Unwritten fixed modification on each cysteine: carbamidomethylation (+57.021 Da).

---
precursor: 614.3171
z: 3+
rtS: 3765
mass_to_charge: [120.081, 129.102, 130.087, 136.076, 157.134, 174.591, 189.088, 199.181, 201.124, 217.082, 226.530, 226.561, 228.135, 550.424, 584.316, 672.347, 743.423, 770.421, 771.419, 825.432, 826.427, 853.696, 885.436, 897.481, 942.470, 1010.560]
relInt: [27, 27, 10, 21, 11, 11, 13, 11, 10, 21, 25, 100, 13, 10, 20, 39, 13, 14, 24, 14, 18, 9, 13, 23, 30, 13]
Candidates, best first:
1. ERPAFAVQGDSVFYVR - 90%
Modified residues: none; Monoisotopic mass: 1839.9268 Da; Precursor error: +1.5 ppm; Share of listed intensity explained: 37%; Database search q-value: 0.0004; From protein: Coatomer subunit alpha (FOMPIDRAFT_102011, S8DVA8); Location: 319-334
Assignments:
584.316: y4
770.421: y6
885.436: y7
942.470: y8
672.347: b6
771.419: b7
743.423: a7
120.081: imm F
136.076: imm Y

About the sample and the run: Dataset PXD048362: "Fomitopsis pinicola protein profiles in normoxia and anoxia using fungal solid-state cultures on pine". The sample was obtained from Fomitopsis pinicola. Proteins were proteolysed with trypsin. Instrument used: Orbitrap Exploris 480.